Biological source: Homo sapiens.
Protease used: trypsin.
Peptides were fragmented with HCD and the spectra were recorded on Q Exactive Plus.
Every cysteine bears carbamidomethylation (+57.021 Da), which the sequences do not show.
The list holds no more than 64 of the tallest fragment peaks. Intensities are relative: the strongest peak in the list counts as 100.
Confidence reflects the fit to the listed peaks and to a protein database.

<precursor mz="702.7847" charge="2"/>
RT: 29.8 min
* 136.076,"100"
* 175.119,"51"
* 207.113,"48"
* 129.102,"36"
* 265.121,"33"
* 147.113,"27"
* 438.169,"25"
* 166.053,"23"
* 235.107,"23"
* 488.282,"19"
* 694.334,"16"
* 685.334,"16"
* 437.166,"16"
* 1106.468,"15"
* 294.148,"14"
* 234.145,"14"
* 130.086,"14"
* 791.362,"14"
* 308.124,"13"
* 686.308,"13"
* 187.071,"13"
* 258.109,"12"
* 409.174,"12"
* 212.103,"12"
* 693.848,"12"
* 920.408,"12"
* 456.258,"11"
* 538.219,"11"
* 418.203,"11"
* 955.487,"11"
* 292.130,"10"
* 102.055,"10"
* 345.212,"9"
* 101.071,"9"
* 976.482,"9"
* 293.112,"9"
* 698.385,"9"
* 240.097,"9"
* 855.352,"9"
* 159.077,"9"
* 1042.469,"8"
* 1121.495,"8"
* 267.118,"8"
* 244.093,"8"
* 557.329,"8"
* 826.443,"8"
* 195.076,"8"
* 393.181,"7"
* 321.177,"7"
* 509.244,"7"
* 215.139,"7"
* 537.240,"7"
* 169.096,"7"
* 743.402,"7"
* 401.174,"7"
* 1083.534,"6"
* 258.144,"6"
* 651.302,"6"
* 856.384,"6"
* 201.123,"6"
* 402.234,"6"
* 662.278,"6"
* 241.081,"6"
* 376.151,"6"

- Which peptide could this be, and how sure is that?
  YAGEEGM(+15.99)IEDM(+15.99)K - 0.99

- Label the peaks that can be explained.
  136.076 immonium Y
207.113 a2
129.102 y1-H2O
147.113 y1
235.107 b2
1106.468 y10-CH4SO
294.148 y2
130.086 y1-NH3
791.362 y7-CH4SO
258.109 AGE internal
409.174 y3
920.408 y8-CH4SO
538.219 y4
292.130 b3
102.055 immonium E
240.097 AGE-H2O internal
855.352 y7
651.302 y5

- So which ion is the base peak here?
  m/z: 136.076 | Ion: immonium Y | Description: the immonium ion of tyrosine